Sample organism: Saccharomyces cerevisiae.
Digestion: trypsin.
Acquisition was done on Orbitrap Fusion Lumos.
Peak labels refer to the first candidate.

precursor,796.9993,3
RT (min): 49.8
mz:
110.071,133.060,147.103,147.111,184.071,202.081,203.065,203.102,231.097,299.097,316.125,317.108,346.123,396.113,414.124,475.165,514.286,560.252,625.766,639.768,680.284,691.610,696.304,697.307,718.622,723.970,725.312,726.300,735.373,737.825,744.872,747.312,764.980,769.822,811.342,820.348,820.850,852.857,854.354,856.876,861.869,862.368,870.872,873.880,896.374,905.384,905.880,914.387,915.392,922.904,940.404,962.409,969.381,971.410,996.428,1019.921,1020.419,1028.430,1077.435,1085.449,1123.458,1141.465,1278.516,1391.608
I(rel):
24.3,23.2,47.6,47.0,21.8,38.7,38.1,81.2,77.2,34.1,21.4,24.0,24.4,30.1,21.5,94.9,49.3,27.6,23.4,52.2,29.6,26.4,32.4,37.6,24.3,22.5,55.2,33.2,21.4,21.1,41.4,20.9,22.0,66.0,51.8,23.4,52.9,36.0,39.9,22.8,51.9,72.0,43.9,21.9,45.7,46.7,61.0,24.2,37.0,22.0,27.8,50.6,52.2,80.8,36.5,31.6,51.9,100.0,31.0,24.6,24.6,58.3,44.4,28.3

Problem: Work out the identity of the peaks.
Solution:
133.060	y1
231.097	b2
346.123	b3
475.165	b4
725.312	b6
854.354	b7
969.381	b8
1141.465	b10
1278.516	b11
639.768	b11²⁺
1391.608	b12
696.304	b12²⁺
769.822	b13²⁺
820.348	b14²⁺
870.872	b15²⁺
914.387	b16²⁺
971.410	b17²⁺
1028.430	b18²⁺
1085.449	b19²⁺
202.081	y2-H2O
203.065	y2-NH3
316.125	y3-H2O
317.108	y3-NH3
1123.458	b10-H2O
811.342	b14-H2O²⁺
861.869	b15-H2O²⁺
905.384	b16-H2O²⁺
962.409	b17-H2O²⁺
1019.921	b18-NH3²⁺
203.102	a2
110.071	Imm-H
862.368	b15-H2O²⁺ 13C
905.880	b16-H2O²⁺ 13C
1020.419	b18-NH3²⁺ 13C

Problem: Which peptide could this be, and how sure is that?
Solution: TEDEIHEDTAHLM(+15.99)TTSNNNSN - 99%

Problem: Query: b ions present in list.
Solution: b2, b3, b4, b6, b7, b8, b10, b11, b12, b13, b14, b15, b16, b17, b18 and b19.

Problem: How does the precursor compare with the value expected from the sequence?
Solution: The calculated value is m/z 796.9997, and the resulting error is -0.5 ppm.

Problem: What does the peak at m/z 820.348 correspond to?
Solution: m/z 820.348 is identified as b14²⁺, representing the first 14 residues (TEDEIHEDTAHLMT), charge 2+.

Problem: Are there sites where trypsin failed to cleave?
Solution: No missed cleavages.